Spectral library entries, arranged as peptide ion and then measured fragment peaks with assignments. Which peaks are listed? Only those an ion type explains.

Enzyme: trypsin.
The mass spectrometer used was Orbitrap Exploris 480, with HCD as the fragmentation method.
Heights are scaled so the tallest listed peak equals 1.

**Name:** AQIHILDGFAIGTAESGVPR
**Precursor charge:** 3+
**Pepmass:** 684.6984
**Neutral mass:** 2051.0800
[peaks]
mz 101.071 intens 0.37 "immonium Q"
mz 102.055 intens 0.13 "immonium E"
mz 110.071 intens 0.29 "immonium H"
mz 120.081 intens 0.66 "immonium F"
mz 175.119 intens 0.20 "y1"
mz 272.171 intens 0.43 "y2"
mz 286.140 intens 0.24 "int LDG"
mz 428.260 intens 0.18 "y4"
mz 484.766 intens 0.13 "y10-H2O^2+"
mz 515.292 intens 0.42 "y5"
mz 563.334 intens 0.15 "b5"
mz 644.334 intens 0.52 "y6"
mz 715.377 intens 0.34 "y7"
mz 816.424 intens 0.30 "y8"
mz 848.459 intens 0.23 "b8"
mz 855.428 intens 0.43 "y9-H2O"
mz 873.440 intens 1.00 "y9"
mz 968.519 intens 0.18 "y10-H2O"
mz 986.528 intens 0.14 "y10"
mz 995.528 intens 0.48 "b9"
mz 1066.565 intens 0.91 "b10"
mz 1179.652 intens 0.15 "b11"
Confidence: 0.99